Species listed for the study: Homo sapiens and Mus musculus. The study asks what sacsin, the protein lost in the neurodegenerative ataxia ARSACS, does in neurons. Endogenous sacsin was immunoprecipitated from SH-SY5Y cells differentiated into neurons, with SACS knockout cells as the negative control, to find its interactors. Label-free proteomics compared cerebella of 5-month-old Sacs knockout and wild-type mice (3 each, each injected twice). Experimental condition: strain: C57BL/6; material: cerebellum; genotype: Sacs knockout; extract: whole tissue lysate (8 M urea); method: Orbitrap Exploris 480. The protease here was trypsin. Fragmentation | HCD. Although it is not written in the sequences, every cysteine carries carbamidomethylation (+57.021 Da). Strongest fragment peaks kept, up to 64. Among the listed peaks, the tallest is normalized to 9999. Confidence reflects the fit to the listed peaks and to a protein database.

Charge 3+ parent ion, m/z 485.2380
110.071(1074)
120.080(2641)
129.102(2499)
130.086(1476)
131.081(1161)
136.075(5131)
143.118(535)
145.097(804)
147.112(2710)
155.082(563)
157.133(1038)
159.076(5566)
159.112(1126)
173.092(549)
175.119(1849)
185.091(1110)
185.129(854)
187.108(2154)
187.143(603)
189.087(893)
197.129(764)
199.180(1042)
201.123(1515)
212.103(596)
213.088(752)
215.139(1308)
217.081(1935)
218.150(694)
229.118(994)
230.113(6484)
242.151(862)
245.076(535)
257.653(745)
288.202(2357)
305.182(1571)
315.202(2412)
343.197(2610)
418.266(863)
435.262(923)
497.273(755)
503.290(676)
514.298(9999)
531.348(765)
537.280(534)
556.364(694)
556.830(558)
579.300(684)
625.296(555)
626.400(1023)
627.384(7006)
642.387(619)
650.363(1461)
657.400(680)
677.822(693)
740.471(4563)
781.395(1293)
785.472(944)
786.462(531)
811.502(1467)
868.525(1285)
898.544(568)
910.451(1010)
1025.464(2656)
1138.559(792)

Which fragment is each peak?
immonium F at 120.080 | y1-H2O at 129.102 | y1-NH3 at 130.086 | y1 at 147.112 | a2 at 159.112 | b2 at 187.108 | y4 at 503.290 | y10-H2O++ at 625.296 | y5 at 650.363 | y11++ at 677.822 | y6 at 781.395 | y7 at 910.451 | y8 at 1025.464 | y9 at 1138.559

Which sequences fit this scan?
VSEIDEMFEARK
Confidence: 98%
Other contenders: none in contention
Probably mixed in: TGAIIPELR (2+, m/z 485.29): b2 at 159.076 | y1 at 175.119 | b3 at 230.113 | y2 at 288.202 | b4 at 343.197 | y4 at 514.298 | y5 at 627.384 | y6 at 740.471 | y7 at 811.502 | y8 at 868.525